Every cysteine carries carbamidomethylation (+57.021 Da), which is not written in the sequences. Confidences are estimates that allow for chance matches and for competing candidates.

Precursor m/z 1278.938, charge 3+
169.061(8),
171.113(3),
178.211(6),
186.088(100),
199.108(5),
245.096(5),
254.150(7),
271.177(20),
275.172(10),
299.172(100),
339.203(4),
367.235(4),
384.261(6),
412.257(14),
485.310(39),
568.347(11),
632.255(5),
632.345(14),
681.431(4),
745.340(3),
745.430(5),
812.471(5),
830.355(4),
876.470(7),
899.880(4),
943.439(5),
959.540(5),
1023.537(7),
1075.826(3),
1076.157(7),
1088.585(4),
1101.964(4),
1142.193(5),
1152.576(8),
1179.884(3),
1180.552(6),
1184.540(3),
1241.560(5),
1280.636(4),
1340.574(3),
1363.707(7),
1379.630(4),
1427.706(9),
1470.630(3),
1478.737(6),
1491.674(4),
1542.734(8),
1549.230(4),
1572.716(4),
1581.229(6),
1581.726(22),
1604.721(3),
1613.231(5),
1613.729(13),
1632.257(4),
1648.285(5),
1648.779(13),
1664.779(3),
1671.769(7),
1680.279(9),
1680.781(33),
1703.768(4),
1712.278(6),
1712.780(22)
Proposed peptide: unknown
Neutral mass: 3833.792 Da

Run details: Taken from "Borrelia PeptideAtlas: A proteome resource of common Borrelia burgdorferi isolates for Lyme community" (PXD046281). The specimen is from Borreliella burgdorferi. Conditions of this sample: run type: fraction series; strain: B31-5A4; extract: total proteome, high pH reversed-phase fractionation; fraction: fraction 11.